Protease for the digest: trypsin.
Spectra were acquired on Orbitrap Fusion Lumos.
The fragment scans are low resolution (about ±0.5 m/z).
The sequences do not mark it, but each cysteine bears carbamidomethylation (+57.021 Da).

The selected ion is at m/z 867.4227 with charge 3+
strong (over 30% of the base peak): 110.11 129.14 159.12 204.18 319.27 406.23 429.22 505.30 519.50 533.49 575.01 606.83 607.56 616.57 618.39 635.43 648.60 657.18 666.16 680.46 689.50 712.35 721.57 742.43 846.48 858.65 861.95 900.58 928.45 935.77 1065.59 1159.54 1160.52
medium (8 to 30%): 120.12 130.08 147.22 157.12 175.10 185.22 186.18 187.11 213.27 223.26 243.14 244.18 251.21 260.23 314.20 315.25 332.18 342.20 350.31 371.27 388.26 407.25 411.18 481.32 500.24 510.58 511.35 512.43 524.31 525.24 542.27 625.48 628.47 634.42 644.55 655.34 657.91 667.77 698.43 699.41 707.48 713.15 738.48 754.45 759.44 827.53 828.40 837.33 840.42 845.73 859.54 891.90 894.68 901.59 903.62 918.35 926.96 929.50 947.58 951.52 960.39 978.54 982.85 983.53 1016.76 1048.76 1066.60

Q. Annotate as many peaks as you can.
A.
y1 +K 147.22
y2 +G 204.18
y3 +D 319.27
y4 +S 406.23
y5 +V 505.30
y6 +L 618.39
y9 +ESI 947.58
y11 +PD 1159.54
y12^2 +Q 644.55
b4 481.32
b5 +F 628.47
b6 +N 742.43
b7 +W 928.45
b8 +H 1065.59
b8^2 533.49
b9^2 +M(ox) 606.83
b11^2 +TQ 721.57
b13^2 +PD 827.53
b14^2 +E 891.90
b15^2 +S 935.77
b17^2 +IL 1048.76
y2-18 186.18
y4-18 388.26
a1 or y1-18 129.14
imm. H 110.11
imm. F 120.12
imm. W 159.12
y4 13C 407.25
b8 13C 1066.60
y11 13C 1160.52

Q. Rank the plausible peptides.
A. RPNLFNWHM(ox)TQPDESILVSDGK
Confidence: very strong, 99%
Runners-up: none close

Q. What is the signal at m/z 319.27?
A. Peak at m/z 319.27, assigned y3: the last 3 residues (DGK), charge 1+.

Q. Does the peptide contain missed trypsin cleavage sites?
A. None were missed.

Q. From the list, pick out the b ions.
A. b4, b5, b6, b7, b8, b9, b11, b13, b14, b15 and b17.